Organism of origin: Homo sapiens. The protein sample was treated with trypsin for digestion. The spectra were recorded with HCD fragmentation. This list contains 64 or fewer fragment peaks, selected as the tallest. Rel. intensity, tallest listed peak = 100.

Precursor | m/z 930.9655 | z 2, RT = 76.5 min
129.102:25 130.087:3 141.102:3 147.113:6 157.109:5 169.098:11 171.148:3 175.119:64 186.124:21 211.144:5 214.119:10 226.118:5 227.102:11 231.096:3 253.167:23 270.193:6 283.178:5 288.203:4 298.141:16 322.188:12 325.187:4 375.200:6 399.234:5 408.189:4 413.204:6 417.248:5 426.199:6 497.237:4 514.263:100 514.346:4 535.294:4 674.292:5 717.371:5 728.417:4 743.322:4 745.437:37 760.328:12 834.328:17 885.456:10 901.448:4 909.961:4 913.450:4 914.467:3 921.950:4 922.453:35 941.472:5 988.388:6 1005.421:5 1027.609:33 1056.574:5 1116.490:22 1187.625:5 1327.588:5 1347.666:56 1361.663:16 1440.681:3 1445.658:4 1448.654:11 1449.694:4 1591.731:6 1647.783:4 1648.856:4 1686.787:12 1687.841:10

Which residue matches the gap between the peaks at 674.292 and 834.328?
Taking the difference yields 160.036, in agreement with cysteine (C) with carbamidomethylation, residue mass 160.031.

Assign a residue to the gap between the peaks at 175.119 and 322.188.
Subtraction gives 147.069, which matches the residue mass of phenylalanine (F) (147.068).

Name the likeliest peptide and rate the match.
IREDC[Carbamidomethyl]C[Carbamidomethyl]PGKPLNVFR (99%)

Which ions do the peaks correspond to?
157.109 y1-H2O
175.119 y1
186.124 internal GK
211.144 internal PL
214.119 internal NV
253.167 b2-NH3
270.193 b2
283.178 internal PGK
322.188 y2
325.187 internal PLN
399.234 b3
497.237 b4-NH3
514.263 b4
535.294 y4
674.292 b5
728.417 y6-NH3
745.437 y6
834.328 b6
921.950 precursor-H2O^2
922.453 precursor-NH3^2
988.388 b8
1027.609 y9
1116.490 b9
1187.625 y10
1347.666 y11
1440.681 b12
1445.658 y12-NH3
1591.731 y13
1686.787 b14